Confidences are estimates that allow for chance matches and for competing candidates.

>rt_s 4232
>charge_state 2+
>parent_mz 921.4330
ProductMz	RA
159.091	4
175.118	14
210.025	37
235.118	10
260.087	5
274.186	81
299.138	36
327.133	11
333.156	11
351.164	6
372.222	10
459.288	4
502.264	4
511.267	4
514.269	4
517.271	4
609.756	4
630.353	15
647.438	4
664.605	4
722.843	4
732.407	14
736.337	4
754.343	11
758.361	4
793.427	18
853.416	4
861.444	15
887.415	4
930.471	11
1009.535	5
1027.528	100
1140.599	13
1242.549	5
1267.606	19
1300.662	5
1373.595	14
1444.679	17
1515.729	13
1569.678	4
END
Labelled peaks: y1 = 175.118 | internal PH = 235.118 | y2 = 274.186 | a2 = 299.138 | b2 = 327.133 | internal LPHY = 511.267 | y8(2+) = 514.269 | y4 = 517.271 | y5 = 630.353 | y12(2+) = 722.843 | y13(2+) = 758.361 | y6 = 793.427 | y7 = 930.471 | y8 = 1027.528 | y9 = 1140.599 | y12 = 1444.679 | y13 = 1515.729
Potential peptides: {"YYAGSC[+57.0215]LPHYIQDVR": "99%"}
Mods: carbamidomethylation on C6 | Theoretical neutral mass: 1840.8567 Da | Share of listed intensity explained: 65% | Bonds covered: 10 of 14 | Protein's organism: Salmo salar | Neutral mass: 1840.851 Da | Order not fixed by the main ion series: G4-C6, Q12-D13

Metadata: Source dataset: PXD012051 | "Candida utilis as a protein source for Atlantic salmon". Origin (species): Salmo salar. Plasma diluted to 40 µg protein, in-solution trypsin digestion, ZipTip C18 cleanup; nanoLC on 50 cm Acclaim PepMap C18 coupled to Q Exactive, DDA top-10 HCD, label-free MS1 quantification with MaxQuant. The sample: material: blood plasma. For digestion, trypsin was used. Acquired on Q Exactive.